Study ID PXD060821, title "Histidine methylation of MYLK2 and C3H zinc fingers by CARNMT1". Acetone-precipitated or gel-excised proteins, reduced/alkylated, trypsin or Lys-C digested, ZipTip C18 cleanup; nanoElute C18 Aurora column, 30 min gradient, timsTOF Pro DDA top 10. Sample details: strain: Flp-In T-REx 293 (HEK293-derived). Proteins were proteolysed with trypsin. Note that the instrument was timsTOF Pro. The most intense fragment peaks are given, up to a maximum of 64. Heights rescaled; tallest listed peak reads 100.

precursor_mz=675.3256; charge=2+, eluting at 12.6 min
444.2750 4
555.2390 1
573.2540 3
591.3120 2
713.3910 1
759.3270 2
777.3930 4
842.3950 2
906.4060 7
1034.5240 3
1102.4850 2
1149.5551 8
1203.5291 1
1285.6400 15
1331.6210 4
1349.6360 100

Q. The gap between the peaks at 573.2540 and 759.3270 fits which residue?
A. Between the peaks lies a gap of 186.0730, matching tryptophan (W), for which the residue mass is 186.0793.

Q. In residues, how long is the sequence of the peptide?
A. Peptide length = 11 residues.

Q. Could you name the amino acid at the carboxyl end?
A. Lysine, K.

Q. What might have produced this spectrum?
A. AEDKEWM[+15.9949]PVTK
Chance of being right: 99%

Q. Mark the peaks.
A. y(4) (444.2750) | y(5) (591.3120) | y(6) (777.3930) | y(8) (1034.5240) | y(9) (1149.5551) | b(5) (573.2540) | b(6) (759.3270) | b(9) (1102.4850) | b(10) (1203.5291) | y(6)-CH4SO (713.3910) | b(5)-H2O (555.2390) | parent (1349.6360)

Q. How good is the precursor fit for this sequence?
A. The m/z calculates to 675.3239, so the error is +2.5 ppm.